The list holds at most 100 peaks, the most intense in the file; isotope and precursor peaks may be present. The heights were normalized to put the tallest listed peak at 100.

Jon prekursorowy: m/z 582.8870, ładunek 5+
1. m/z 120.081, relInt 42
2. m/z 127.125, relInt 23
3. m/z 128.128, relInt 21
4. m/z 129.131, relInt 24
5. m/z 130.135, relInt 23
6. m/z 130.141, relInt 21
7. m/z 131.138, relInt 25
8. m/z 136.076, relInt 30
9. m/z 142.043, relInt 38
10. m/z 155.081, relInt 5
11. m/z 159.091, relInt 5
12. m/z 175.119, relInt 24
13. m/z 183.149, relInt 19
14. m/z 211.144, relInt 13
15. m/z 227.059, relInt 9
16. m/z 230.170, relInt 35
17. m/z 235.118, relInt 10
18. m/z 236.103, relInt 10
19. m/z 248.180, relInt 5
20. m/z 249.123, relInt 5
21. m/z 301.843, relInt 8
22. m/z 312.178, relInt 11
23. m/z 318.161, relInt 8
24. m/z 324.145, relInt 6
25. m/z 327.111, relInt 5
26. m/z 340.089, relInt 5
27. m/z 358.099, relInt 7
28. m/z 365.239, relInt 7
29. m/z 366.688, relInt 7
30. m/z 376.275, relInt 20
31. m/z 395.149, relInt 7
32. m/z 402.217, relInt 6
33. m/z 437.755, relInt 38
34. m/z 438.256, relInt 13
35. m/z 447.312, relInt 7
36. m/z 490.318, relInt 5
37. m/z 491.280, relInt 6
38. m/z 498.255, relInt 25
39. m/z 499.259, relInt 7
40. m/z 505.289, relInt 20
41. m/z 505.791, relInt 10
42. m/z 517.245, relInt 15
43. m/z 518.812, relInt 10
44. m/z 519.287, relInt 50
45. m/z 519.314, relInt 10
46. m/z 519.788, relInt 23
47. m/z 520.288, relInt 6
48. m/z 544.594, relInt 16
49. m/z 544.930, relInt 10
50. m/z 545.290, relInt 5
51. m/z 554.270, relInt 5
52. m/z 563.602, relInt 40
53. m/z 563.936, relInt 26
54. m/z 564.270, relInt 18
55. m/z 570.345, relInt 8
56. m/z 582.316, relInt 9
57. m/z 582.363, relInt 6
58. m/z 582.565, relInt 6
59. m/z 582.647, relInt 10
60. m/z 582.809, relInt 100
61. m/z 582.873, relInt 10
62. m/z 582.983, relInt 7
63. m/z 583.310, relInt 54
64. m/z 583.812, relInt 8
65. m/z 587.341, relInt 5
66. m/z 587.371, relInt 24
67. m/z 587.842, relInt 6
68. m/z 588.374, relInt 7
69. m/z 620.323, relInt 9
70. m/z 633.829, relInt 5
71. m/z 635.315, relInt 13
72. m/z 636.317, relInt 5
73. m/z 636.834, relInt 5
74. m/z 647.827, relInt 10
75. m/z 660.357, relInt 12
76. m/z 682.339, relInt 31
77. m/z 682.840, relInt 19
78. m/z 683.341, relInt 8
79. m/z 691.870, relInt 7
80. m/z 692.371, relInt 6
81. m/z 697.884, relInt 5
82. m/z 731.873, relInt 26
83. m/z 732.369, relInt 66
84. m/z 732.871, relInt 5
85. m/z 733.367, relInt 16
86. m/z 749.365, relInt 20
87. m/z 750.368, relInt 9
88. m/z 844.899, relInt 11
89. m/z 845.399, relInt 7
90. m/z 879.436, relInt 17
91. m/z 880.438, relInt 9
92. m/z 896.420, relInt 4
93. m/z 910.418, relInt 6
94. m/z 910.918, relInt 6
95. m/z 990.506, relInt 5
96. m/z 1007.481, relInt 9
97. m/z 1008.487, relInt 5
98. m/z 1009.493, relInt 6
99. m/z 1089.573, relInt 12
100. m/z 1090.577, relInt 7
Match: (+229.16)-DDK(+229.16)YPC(+57.02)C(+57.02)VHGMPIFPHWHR
Chance of being right: 90%
Elemental formula: C126[13C]8H194N34[15N]2O31S3
Precursor mass error: -3.3 ppm
Share of listed intensity explained: 33%
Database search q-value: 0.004
From protein: Hemocyanin type 1 (A0A7R6RYX0)
Protein positions: 2980-2998
Precursor neutral mass: 2909.399 Da
Order taken from the database: D1-M11, P12-I13
Fragment annotation: 175.119 y1, 312.178 y2, 498.255 y3, 635.315 y4, 318.161 y4(2+), 732.369 y5, 366.688 y5(2+), 879.436 y6, 1089.573 y8, 545.290 y8(2+), 1007.481 b13-H2O(2+), 120.081 immonium F, 136.076 immonium Y, 159.091 immonium W, 230.170 cleaved tag, 127.125 reporter ion, 128.128 reporter ion, 129.131 reporter ion, 130.135 reporter ion, 130.141 reporter ion, 131.138 reporter ion, 499.259 y3 13C, 636.317 y4 13C, 733.367 y5 13C, 880.438 y6 13C, 1090.577 y8 13C

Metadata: Derived from Haliotis discus hannai. Conditions of this sample: run type: fraction series; material: cerebral ganglion; time of day: 00:00 (group D) and 12:00 (group L) mixed in TMT set. Digested with trypsin. Instrument and fragmentation method: LTQ FT, HCD.